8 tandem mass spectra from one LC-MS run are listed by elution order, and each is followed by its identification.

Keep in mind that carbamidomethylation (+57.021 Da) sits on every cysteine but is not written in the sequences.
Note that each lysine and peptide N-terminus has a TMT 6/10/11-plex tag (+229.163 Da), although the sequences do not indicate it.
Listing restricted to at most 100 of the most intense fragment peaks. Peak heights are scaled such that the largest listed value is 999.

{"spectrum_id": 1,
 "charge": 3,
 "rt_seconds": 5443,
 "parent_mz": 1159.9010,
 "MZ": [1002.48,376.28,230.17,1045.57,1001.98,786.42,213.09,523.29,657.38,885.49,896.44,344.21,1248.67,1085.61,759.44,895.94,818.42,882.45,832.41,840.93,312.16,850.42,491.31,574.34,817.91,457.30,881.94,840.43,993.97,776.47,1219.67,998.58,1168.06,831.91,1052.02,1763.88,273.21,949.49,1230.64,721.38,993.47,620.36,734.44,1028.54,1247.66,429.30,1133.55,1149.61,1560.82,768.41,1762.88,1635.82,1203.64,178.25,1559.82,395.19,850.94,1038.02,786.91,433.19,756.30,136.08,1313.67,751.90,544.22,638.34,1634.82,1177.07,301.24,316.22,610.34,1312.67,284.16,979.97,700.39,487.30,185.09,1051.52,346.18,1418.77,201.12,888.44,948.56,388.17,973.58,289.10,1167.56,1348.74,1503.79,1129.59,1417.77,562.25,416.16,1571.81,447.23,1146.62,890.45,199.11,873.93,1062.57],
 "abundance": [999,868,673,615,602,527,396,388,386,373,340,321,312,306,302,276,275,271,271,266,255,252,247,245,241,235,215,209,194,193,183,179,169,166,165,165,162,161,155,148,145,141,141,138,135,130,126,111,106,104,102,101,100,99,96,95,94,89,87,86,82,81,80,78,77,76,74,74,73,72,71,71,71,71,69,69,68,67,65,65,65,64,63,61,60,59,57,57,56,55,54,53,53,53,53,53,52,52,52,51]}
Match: NIYRPGDTTPTGCQPDVYSLVEM(ox)M(ox)DK
Confidence: very strong
Assignments: Y immonium (136.08), whole tag (230.17), internal PDV (312.16), a1 (316.22), b1 (344.21), y1 (376.28), internal PTGC (416.16), a2 (429.30), b2 (457.30), y2 (491.31), b7^2 (523.29), internal PTGCQ (544.22), internal PDVYS (562.25), y3-64 (574.34), b3 (620.36), y3 (638.34), y4-64 (721.38), b12^2 (751.90), b4-17 (759.44), b4 (776.47), b13^2 (831.91), b13^2 isotope (832.41), y5-64 (850.42), b14^2 (895.94), b14^2 isotope (896.44), y6-64 (949.49), b16-17^2 (993.47), b16-17^2 isotope (993.97), b16^2 (1001.98), b16^2 isotope (1002.48), b7-17 (1028.54), b7 (1045.57), b17^2 (1051.52), b17^2 isotope (1052.02), y7-64 (1062.57), b8-17 (1129.59), b8 (1146.62), y8-64 (1149.61), b19-18^2 (1167.56), b19-17^2 (1168.06), a9 (1219.67), b9-17 (1230.64), b9 (1247.66), y9-64 (1312.67), y9-64 isotope (1313.67)

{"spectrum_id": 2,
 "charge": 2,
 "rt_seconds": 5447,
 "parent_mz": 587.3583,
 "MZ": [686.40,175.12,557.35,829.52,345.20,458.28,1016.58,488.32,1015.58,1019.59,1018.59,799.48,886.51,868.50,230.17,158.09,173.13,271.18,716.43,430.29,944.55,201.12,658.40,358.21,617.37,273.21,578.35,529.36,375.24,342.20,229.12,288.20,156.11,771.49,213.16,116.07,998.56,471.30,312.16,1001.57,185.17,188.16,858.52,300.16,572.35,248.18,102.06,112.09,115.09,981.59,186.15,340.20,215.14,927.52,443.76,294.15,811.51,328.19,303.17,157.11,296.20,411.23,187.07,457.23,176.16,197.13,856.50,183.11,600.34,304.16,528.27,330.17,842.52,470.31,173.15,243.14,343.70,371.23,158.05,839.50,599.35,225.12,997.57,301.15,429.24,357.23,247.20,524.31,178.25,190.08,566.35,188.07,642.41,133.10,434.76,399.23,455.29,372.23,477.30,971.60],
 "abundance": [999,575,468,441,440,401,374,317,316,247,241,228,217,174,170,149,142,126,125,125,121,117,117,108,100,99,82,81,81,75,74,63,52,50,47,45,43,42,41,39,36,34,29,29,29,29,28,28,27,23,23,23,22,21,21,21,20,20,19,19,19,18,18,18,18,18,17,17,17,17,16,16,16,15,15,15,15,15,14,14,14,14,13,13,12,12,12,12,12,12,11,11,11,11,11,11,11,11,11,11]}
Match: DLVEISLR
Confidence: very strong
Assignments: E immonium (102.06), R-17 immonium (112.09), y1-18 (157.11), y1-17 (158.09), internal IS-28 (173.13), y1 (175.12), internal IS-18 (183.11), internal LV-28 (185.17), internal IS (201.12), internal LV (213.16), internal EI-28 (215.14), internal EI-18 (225.12), internal VE (229.12), whole tag (230.17), internal EI (243.14), y2-17 (271.18), y2 (288.20), internal EIS-18 (312.16), internal EIS (330.17), internal LVE (342.20), b1 (345.20), y3-18 (357.23), y3-17 (358.21), y3 (375.24), internal VEIS (429.24), a2 (430.29), internal LVEI (455.29), b2 (458.28), y4-18 (470.31), y4-17 (471.30), y4 (488.32), a3 (529.36), b3 (557.35), precursor-18^2 (578.35), y5-18 (599.35), y5-17 (600.34), y5 (617.37), a4 (658.40), b4 (686.40), y6 (716.43), a5 (771.49), b5 (799.48), y7-18 (811.51), y7 (829.52), a6 (858.52), b6-18 (868.50), b6 (886.51), b7-18 (981.59)

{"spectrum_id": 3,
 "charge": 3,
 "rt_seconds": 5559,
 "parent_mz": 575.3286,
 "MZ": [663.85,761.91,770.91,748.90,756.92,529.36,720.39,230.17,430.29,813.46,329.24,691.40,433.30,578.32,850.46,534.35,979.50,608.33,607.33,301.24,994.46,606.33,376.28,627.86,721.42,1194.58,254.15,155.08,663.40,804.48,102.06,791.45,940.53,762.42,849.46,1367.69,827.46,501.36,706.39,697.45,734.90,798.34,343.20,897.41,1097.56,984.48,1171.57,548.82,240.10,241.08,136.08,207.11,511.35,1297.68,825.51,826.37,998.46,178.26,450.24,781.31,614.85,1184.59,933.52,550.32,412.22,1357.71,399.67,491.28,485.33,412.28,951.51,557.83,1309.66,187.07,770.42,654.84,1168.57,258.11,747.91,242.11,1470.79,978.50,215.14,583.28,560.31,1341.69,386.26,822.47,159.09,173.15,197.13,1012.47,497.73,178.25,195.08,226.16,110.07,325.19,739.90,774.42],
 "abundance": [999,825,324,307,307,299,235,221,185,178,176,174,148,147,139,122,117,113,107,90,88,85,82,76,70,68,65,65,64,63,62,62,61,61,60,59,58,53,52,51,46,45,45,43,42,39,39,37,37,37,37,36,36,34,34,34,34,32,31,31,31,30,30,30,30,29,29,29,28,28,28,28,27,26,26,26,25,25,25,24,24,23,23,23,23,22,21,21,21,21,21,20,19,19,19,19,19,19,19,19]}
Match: FNSLIEQETGK
Confidence: strong
Assignments: E immonium (102.06), whole tag (230.17), y1 (376.28), y2 (433.30), b2 (491.28), y3 (534.35), a3 (550.32), b3-18 (560.31), b3 (578.32), b4 (691.40), y5-17 (774.42), y5 (791.45), b5 (804.48), b6 (933.52)

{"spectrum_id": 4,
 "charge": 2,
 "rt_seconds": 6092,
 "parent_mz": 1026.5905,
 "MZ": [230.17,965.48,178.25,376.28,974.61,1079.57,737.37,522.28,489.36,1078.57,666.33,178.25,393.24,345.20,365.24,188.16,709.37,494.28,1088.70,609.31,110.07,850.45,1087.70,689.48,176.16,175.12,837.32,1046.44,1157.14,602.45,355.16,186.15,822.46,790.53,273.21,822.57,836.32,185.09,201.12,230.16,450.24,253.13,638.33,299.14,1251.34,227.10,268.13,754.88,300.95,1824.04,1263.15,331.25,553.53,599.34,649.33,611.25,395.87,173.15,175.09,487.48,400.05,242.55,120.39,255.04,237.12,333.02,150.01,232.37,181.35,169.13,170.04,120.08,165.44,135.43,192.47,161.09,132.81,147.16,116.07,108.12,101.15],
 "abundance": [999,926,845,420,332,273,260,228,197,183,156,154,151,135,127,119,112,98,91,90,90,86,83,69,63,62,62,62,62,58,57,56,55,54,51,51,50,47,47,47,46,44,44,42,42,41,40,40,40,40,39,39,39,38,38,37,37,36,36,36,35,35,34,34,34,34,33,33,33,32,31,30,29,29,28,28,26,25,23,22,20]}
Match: YESGALDIPSTSLIK
Confidence: very strong
Assignments: internal PS (185.09), internal SL (201.12), whole tag (230.17), a1 (365.24), y1 (376.28), b1 (393.24), y2 (489.36), a2 (494.28), b2 (522.28), internal PSTSLI (599.34), y3 (602.45), b3 (609.31), a4 (638.33), b4 (666.33), y4 (689.48), a5 (709.37), b5 (737.37), y5 (790.53), a6 (822.46), b6 (850.45), b7 (965.48), y7 (974.61), b8 (1078.57), y8 (1087.70), y8 isotope (1088.70)

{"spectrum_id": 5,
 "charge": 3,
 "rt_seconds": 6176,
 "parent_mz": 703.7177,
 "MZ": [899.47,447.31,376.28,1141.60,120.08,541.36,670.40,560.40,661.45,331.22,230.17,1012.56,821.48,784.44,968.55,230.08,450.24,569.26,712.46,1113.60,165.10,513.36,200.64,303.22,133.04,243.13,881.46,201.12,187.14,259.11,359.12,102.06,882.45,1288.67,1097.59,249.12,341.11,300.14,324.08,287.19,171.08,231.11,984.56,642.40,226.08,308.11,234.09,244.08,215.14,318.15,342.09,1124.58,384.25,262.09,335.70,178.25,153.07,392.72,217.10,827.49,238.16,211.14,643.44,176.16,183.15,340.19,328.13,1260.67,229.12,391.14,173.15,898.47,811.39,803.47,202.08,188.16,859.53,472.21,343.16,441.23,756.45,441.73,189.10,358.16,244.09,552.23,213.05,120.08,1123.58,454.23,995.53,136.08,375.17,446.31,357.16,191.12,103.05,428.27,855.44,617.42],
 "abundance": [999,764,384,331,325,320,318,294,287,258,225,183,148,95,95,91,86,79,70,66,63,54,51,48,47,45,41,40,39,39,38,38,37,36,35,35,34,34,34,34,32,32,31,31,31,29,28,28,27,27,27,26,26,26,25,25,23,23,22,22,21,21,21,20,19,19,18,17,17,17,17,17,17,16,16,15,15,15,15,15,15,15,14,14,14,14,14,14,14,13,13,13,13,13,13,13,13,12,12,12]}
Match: TPLENDLEFCTLAK
Confidence: very strong
Assignments: E immonium (102.06), F immonium (120.08), C(cam) immonium (133.04), internal PL-28 (183.15), internal TL-28 (187.14), internal DL-28 (201.12), internal ND-28 (202.08), internal PL (211.14), internal TL (215.14), internal EN-18 (226.08), internal DL (229.12), internal ND (230.08), whole tag (230.17), internal CT-28 (234.09), internal LE (243.13), internal CT-18 (244.08), internal EN (244.09), internal CT (262.09), a1 (303.22), internal FC (308.11), b1 (331.22), internal PLE (340.19), internal END-18 (341.11), internal NDL (343.16), internal CTL-18 (357.16), internal DLE (358.16), internal END (359.12), internal CTL (375.17), y1 (376.28), b2 (428.27), y2 (447.31), internal PLEN (454.23), internal LEND (472.21), a3 (513.36), b3 (541.36), y3 (560.40), internal PLEND (569.26), a4 (642.40), y4-18 (643.44), y4 (661.45), b4 (670.40), a5 (756.45), b5 (784.44), y5-18 (803.47), y5 (821.48), b6-18 (881.46), b6-17 (882.45), b6 (899.47), y6 (968.55), a7 (984.56), b7-17 (995.53), b7 (1012.56), y7 (1097.59), a8 (1113.60), b8-18 (1123.58), b8-17 (1124.58), b8 (1141.60), a9 (1260.67), b9 (1288.67)

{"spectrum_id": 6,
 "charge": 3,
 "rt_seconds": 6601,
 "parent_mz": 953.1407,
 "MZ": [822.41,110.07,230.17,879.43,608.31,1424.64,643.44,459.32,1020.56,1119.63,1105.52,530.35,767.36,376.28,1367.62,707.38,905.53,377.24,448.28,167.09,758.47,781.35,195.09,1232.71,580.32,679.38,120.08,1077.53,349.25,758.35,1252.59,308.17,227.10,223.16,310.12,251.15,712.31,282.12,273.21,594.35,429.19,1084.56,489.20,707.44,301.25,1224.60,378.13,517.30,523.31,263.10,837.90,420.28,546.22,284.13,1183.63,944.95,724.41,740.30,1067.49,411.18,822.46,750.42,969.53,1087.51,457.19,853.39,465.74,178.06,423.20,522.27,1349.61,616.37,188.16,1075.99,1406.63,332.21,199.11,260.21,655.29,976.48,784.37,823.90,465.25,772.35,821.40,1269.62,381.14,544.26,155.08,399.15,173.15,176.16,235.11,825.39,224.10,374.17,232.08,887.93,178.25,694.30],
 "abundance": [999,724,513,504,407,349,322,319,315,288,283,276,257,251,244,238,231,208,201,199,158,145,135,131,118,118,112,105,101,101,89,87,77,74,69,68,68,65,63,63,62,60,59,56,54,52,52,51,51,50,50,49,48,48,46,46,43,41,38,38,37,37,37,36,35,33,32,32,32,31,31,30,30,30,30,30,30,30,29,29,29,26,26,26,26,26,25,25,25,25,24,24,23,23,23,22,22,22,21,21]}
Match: FACVDGPEFDGHLVDFDLAM(ox)K
Confidence: very strong
Assignments: H immonium (110.07), F immonium (120.08), internal GP (155.08), internal GH-28 (167.09), internal GH (195.09), internal PE-28 (199.11), internal HL-28 (223.16), internal PE (227.10), whole tag (230.17), internal AC (232.08), internal FD-28 (235.11), internal HL (251.15), internal FD (263.10), internal GPE (284.13), internal GHL (308.17), internal DGH (310.12), a1 (349.25), internal PEF (374.17), y1 (376.28), b1 (377.24), internal DFD (378.13), internal DGPE (399.15), a2 (420.28), internal DGHL (423.20), b2 (448.28), internal FDGH (457.19), y2-64 (459.32), internal HLVD (465.25), internal PEFD (489.20), y2 (523.31), y3-64 (530.35), internal PEFDG (546.22), a3 (580.32), y3 (594.35), b3 (608.31), y4-64 (643.44), a4 (679.38), b4 (707.38), y4 (707.44), y5-64 (758.47), b12-18^2 (772.35), b12^2 (781.35), b5 (822.41), y5 (822.46), b13^2 (837.90), b6 (879.43), y6-64 (905.53), b15^2 (944.95), y6 (969.53), b7 (976.48), y7-64 (1020.56), b17^2 (1075.99), a8 (1077.53), y7 (1084.56), b8-18 (1087.51), b8 (1105.52), y8-64 (1119.63), y8 (1183.63), a9 (1224.60), y9-64 (1232.71), b9 (1252.59), b10-18 (1349.61), b10 (1367.62), b11-18 (1406.63), b11 (1424.64)

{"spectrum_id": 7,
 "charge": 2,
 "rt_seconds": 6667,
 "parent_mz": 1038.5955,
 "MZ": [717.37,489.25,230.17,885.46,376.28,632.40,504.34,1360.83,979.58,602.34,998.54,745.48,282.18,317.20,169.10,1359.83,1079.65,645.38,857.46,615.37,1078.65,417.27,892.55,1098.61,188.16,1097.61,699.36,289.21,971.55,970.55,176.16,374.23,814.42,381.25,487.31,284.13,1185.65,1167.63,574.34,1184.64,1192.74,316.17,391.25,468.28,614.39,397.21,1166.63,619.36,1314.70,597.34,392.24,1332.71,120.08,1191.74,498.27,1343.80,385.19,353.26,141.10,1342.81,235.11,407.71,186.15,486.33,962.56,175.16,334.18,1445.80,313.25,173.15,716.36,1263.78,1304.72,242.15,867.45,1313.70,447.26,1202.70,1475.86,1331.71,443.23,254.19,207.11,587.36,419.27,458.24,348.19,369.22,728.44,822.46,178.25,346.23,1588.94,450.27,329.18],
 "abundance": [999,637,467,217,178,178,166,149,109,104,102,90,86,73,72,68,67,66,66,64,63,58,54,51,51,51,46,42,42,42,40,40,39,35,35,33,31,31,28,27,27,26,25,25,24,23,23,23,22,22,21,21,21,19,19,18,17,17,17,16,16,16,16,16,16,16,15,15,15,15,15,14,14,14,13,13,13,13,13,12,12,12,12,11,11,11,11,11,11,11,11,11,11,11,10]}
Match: SGDLDPAIVSFIQQK
Confidence: very strong
Assignments: F immonium (120.08), internal PA-28 (141.10), internal PA (169.10), internal SF-28 (207.11), whole tag (230.17), internal SF (235.11), internal IQ (242.15), internal PAI (282.18), internal DPA (284.13), a1 (289.21), internal VSF-18 (316.17), b1 (317.20), internal VSF (334.18), a2 (346.23), internal SFI (348.19), b2 (374.23), y1 (376.28), internal PAIV (381.25), internal LDPA (397.21), internal IVSF (447.26), internal PAIVS (468.28), y2-18 (486.33), y2-17 (487.31), b3 (489.25), y2 (504.34), a4 (574.34), b4 (602.34), y3-18 (614.39), y3-17 (615.37), y3 (632.40), b5-18 (699.36), b5 (717.37), y4 (745.48), b6 (814.42), a7 (857.46), b7-18 (867.45), b7 (885.46), y5 (892.55), y6-17 (962.56), a8 (970.55), a8 isotope (971.55), y6 (979.58), b8 (998.54), y7 (1078.65), y7 isotope (1079.65), b9 (1097.61), b9 isotope (1098.61), b10-18 (1166.63), b10-18 isotope (1167.63), b10 (1184.64), b10 isotope (1185.65), y8 (1191.74), y8 isotope (1192.74), b11-18 (1313.70), b11 (1331.71), y10-17 (1342.81), y10-17 isotope (1343.80), y10 (1359.83)

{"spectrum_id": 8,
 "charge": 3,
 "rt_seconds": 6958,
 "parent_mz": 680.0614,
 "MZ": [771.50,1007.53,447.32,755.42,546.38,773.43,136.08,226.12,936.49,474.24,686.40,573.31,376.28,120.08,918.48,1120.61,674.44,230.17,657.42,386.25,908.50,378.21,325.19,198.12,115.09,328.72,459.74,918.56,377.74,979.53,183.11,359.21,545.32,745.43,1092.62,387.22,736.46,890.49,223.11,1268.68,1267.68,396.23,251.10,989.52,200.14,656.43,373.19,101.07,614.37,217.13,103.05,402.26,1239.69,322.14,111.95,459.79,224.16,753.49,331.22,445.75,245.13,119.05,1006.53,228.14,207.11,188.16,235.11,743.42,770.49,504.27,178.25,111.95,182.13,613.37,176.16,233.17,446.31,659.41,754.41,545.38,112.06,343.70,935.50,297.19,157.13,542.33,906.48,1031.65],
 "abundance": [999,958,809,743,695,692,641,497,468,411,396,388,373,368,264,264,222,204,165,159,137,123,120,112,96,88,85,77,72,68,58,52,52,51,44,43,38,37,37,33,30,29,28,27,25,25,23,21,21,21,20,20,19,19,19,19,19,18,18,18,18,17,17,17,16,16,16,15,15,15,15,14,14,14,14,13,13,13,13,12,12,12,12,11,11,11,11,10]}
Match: EDVLSYALFPQVAK
Confidence: very strong
Assignments: Q immonium (101.07), F immonium (120.08), Y immonium (136.08), internal PQ-28 (198.12), internal QV-28 (200.14), internal YA-28 (207.11), internal FP-28 (217.13), internal SY-28 (223.11), y2^2 (224.16), internal PQ (226.12), internal QV (228.14), whole tag (230.17), internal YA (235.11), internal FP (245.13), internal SY (251.10), internal SYA (322.14), internal PQV (325.19), a1 (331.22), b1 (359.21), internal FPQ (373.19), y1 (376.28), y5-17^2 (377.74), y5^2 (386.25), internal PQVA (396.23), y2 (447.32), y6^2 (459.79), b2 (474.24), a3 (545.32), y3 (546.38), b3 (573.31), y4-18 (656.43), y4-17 (657.42), y4 (674.44), b4 (686.40), a5 (745.43), b5-18 (755.42), y5 (771.50), b5 (773.43), a6 (908.50), b6-18 (918.48), y6 (918.56), b6 (936.49), a7 (979.53), b7-18 (989.52), b7 (1007.53), y7 (1031.65), a8 (1092.62), b8 (1120.61), a9 (1239.69), b9 (1267.68), b9 isotope (1268.68)

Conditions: The sample is from Desulfitobacterium hafniense DCB-2. Conditions of this sample: strain: DCB-2; material: cells; extract: OFF-Gel peptide fraction; fraction: 01. Digestion enzyme: trypsin. The instrument in this experiment was Orbitrap Fusion Lumos; ions were fragmented by HCD.